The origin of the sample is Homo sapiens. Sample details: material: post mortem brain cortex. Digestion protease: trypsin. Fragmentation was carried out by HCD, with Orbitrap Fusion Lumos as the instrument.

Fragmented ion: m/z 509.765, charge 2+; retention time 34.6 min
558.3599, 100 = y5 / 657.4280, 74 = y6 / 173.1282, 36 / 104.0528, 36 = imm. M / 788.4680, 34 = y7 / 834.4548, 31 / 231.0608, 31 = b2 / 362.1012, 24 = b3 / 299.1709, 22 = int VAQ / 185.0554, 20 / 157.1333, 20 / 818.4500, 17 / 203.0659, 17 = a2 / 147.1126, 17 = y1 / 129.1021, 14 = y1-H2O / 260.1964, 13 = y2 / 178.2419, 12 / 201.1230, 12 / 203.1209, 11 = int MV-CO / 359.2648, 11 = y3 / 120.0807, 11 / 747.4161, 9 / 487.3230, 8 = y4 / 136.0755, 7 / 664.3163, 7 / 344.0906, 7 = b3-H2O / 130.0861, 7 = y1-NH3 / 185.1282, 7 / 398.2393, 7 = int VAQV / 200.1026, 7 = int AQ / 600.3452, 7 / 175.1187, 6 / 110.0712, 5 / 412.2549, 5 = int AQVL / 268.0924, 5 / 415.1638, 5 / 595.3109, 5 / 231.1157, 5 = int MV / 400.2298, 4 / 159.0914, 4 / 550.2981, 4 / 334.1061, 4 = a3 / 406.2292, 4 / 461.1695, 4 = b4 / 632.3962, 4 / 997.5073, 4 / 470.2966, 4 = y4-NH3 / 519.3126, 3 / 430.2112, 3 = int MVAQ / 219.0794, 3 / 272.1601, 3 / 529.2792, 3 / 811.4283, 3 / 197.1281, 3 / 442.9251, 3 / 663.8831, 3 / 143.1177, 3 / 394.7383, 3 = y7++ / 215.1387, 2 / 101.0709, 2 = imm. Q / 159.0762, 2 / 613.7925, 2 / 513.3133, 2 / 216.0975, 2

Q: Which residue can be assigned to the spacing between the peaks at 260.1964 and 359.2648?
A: The match is valine (V): gap 99.0684, residue mass 99.0684.

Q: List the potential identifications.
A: DDMVAQVLK 99%

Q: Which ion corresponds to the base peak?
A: m/z 558.3599 is assigned as y5, that is, the last 5 residues (AQVLK), charge 1+.

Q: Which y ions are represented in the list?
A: y1, y2, y3, y4, y5, y6 and y7.